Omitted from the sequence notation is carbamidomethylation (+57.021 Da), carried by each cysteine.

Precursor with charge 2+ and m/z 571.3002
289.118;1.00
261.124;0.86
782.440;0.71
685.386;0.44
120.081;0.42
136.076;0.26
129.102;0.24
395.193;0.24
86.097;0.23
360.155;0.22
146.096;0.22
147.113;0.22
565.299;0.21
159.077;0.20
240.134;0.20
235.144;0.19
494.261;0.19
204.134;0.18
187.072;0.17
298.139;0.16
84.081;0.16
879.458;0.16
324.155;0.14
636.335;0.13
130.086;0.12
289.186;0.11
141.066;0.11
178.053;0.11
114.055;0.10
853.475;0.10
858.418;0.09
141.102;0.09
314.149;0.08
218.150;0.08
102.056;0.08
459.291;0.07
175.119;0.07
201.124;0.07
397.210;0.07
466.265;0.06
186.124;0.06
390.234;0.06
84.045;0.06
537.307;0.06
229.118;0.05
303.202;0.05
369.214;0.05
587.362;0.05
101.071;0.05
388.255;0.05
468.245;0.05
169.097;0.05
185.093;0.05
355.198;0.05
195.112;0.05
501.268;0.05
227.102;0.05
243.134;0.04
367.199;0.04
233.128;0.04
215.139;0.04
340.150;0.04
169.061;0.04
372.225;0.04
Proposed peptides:
  [Delta:H(2)C(2)]-FDAPPEAVAAK [85%]
  anything else [15%]
Modifications: an acetaldehyde adduct on the N-terminus
Intensity explained: 71%
Bond coverage: 8 of 10
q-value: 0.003
Taxon: Homo sapiens
Order not shown by the fragments: F1-D2, P5-E6
Fragment assignments: 84.045 (imm E-H2O), 84.081 (imm K-NH3), 102.056 (imm E), 120.081 (imm F), 129.102 (y1-H2O), 130.086 (y1-NH3), 141.102 (internal-AP-CO), 146.096 (a1), 147.113 (y1), 159.077 (internal-DA-CO), 169.097 (internal-AP), 187.072 (internal-DA), 195.112 (internal-PP), 201.124 (y2-NH3), 218.150 (y2), 227.102 (internal-PE), 261.124 (a2), 289.118 (b2), 289.186 (y3), 298.139 (internal-PEA), 324.155 (internal-PPE), 360.155 (b3), 388.255 (y4), 395.193 (internal-APPE), 397.210 (internal-PEAV), 459.291 (y5), 468.245 (internal-PEAVA), 494.261 (internal-PPEAV), 565.299 (internal-PPEAVA), 685.386 (y7), 782.440 (y8), 853.475 (y9)

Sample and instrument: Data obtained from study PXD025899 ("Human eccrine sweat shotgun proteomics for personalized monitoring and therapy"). Sample from Homo sapiens. Digestion: trypsin. Instrument used: Q Exactive Plus. Charge deconvolution was applied to those fragments whose charge was readable.